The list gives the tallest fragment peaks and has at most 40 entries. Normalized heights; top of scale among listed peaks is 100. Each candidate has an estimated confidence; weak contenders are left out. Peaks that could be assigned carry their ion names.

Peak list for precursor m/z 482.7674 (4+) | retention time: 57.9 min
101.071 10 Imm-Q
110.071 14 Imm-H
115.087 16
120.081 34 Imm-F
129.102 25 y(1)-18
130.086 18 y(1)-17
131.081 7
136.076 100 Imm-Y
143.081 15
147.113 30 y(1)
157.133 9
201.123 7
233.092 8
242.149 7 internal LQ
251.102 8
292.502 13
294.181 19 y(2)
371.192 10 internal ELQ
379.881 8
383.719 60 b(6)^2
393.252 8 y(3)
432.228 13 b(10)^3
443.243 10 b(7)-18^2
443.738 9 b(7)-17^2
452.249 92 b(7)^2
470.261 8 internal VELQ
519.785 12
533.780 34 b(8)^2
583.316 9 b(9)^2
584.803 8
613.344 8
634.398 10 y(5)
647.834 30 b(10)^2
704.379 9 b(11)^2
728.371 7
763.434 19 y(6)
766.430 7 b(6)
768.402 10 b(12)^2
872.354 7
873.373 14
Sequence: RPRLQDHYVELQVFK, probability 99%
Mods: none; Formula: C88H138N26O23; Precursor mass error: -1.2 ppm; Share of listed intensity explained: 80%; Taxon: Mus musculus; Precursor neutral mass: 1927.040 Da

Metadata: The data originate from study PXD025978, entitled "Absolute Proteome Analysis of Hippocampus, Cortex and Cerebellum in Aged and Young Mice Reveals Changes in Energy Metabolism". Sample source (organism): Mus musculus. The sample: strain: C57BL/10J; extract: SDS lysate, MED FASP LysC and trypsin digest. Protease: trypsin. Measured on Q Exactive HF (HCD).